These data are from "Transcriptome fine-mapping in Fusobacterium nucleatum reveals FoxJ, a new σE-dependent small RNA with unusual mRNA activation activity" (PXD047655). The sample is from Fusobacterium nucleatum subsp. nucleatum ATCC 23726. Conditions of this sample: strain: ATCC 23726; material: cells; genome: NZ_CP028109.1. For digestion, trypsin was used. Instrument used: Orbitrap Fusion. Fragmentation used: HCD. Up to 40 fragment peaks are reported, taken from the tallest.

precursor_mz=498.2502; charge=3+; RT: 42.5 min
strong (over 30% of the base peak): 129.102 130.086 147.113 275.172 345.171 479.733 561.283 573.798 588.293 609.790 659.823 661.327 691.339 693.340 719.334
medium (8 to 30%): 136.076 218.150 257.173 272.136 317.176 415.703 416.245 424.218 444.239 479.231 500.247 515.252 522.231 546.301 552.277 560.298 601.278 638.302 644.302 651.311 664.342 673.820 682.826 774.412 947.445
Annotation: 147.113 y1; 218.150 y2; 275.172 y3; 546.301 y5; 661.327 y6; 774.412 y7; 345.171 b3; 444.239 b4; 588.293 b6; 719.334 b7; 947.445 b9; 552.277 b10^2+; 609.790 b11^2+; 638.302 b12^2+; 673.820 b13^2+; 129.102 y1-18; 130.086 y1-17; 644.302 y6-17; 659.823 y13-18^2+; 601.278 b11-17^2+; 317.176 a3; 416.245 a4; 560.298 a6; 691.339 a7; 272.136 internal-DR; 500.247 internal-IDRN[+0.9840]
Candidate peptides:
- RGMVSGMIDRN[+0.9840]GAK, 0.99
Modifications: deamidation on N11
Elemental formula: C59H105N21O20S2
Monoisotopic mass: 1491.7286 Da
Error: +0.1 ppm
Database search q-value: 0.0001
Species: Fusobacterium nucleatum
Precursor neutral mass: 1491.729 Da
Order taken from the database: R1-M3, S5-G6